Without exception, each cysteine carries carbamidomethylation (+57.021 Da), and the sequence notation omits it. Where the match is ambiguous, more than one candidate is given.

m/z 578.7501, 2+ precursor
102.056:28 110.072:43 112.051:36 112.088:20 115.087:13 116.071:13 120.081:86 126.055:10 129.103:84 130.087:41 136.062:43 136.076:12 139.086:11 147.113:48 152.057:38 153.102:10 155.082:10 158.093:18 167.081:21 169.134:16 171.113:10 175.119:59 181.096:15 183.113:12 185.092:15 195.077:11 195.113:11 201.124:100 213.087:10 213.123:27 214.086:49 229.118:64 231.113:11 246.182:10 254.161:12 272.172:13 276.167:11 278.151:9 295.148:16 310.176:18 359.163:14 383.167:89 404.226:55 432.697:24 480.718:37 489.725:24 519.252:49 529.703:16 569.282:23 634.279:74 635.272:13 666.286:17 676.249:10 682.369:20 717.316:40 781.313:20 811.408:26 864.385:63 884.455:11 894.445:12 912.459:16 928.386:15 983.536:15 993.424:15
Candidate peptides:
1) VEFM[Oxidation]DDQTR (99%)
PTMs: oxidation on M4 | Calculated mass: 1155.4866 Da | Matched intensity: 40% | Bonds covered: 7 of 8 | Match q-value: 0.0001 | Order taken from the database: V1-E2
Marked peaks: imm E at 102.056; imm R-17 at 112.088; imm F at 120.081; y1-17 at 158.093; y1 at 175.119; a2 at 201.124; b2 at 229.118; y2 at 276.167; y3 at 404.226; y4 at 519.252; y5 at 634.279; y6-64 at 717.316; y6 at 781.313; y7-64 at 864.385; y7 at 928.386; y8-64 at 993.424

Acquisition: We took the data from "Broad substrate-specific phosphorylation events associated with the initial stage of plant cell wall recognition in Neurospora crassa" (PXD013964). The sample material stems from Neurospora crassa. The proteins had been digested by trypsin. The data come from Q Exactive.